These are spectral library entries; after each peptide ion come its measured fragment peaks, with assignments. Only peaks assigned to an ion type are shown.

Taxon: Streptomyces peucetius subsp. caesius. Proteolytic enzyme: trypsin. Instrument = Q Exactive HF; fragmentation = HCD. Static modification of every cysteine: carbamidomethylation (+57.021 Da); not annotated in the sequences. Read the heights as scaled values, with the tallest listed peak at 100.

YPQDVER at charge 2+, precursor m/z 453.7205
70.07 94.9 = imm. P | 72.08 8.7 = imm. V | 84.05 5.2 = imm. E-H2O | 101.07 5.9 = imm. Q | 136.08 69.3 = imm. Y | 158.09 2.9 = y1-NH3
175.12 20.5 = y1 | 198.12 7.0 = internal PQ-CO | 226.12 14.9 = internal PQ | 233.13 12.8 = a2 | 261.12 5.3 = b2 | 304.16 10.9 = y2
314.66 8.9 = y5-H2O²⁺ | 341.15 6.2 = internal PQD | 363.67 27.0 = y6-NH3²⁺ | 372.19 100.0 = y6²⁺ | 403.23 18.1 = y3 | 518.26 36.9 = y4
628.30 5.5 = y5-H2O | 629.29 12.2 = y5-NH3 | 646.31 44.4 = y5 | 743.37 13.0 = y6
Confidence in the match: secure